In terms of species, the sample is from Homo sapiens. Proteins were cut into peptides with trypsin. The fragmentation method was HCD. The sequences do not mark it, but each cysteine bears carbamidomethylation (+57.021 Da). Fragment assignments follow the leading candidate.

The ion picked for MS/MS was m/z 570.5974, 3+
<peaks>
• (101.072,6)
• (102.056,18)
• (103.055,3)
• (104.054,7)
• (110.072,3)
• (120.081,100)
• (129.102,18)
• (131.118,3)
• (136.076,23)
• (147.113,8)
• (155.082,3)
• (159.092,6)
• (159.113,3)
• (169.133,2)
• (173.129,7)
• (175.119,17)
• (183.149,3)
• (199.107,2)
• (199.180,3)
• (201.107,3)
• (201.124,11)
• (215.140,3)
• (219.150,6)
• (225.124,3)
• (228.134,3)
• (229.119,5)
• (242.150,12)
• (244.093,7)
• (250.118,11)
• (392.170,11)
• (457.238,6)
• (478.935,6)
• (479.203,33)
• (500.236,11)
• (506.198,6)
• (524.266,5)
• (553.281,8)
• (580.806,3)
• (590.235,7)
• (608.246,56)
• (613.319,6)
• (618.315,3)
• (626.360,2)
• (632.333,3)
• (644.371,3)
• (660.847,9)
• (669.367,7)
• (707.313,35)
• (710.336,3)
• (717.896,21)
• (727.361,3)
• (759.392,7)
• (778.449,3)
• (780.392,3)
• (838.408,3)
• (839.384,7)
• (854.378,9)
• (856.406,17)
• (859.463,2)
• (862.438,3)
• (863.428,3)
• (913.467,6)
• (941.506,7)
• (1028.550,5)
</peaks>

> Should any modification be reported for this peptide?
None.

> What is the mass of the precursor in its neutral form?
That works out to 1708.770 Da: (m/z − 1.00728) × 3.

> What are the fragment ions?
101.072 Q immonium, 102.056 E immonium, 120.081 F immonium, 175.119 y_1, 201.124 internal-VE-CO, 225.124 b_2-NH3, 228.134 internal-LN, 229.119 internal-VE, 242.150 b_2, 244.093 internal-NE, 392.170 y_3, 479.203 y_4, 500.236 b_4, 590.235 y_5-H2O, 608.246 y_5, 613.319 b_5, 707.313 y_6, 710.336 b_6-NH3, 727.361 b_6, 839.384 b_7-NH3, 854.378 y_7, 856.406 b_7

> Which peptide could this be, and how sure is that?
LQEELNEFVESGCR
Probability: 99%

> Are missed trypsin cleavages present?
None present.

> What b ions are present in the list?
b2, b4, b5, b6 and b7.

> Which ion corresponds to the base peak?
m/z 120.081 is F immonium: the immonium ion of phenylalanine.

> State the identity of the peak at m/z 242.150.
m/z 242.150, ion b_2, the first 2 residues (LQ), charge 1+.